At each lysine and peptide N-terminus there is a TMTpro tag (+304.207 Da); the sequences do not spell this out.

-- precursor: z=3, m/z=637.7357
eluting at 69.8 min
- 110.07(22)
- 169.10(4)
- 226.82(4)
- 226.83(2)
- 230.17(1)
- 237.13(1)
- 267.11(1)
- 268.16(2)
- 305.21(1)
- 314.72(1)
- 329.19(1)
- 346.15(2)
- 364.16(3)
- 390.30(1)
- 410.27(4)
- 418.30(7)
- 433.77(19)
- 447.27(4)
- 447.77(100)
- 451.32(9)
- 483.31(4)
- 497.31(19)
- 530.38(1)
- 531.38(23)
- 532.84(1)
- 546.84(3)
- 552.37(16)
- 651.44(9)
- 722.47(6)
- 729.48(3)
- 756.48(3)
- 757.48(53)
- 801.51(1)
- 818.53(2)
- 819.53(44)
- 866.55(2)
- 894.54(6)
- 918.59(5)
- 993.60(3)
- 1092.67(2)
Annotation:
mz,ion
451.32,y1+ +K
552.37,y2+ +T
651.44,y3+ +V
722.47,y4+ +A
819.53,y5+ +P
410.27,y5++
918.59,y6+ +V
418.30,b1+ +I
531.38,b2+ +L
757.48,b4+ +PE
894.54,b5+ +H
447.77,b5++
993.60,b6+ +V
497.31,b6++
1092.67,b7+ +V
546.84,b7++
801.51,y5-H2O+
390.30,a1+
729.48,a4+
866.55,a5+
169.10,PA internal
237.13,HV internal
267.11,EH internal
268.16,VPA internal
346.15,PEH-H2O internal
364.16,PEH internal
110.07,imm. H
305.21,intact tag
Sequence: ILPEHVVPAVTK
P(correct): 99%
Calculated monoisotopic mass: 1910.1850 Da
Mass error: +0.1 ppm
Bonds covered: 10 of 11
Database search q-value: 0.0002
Neutral mass: 1910.185 Da
Residues the ladder does not order: P3-E4

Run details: The digesting enzyme was trypsin. The data come from Orbitrap Fusion Lumos.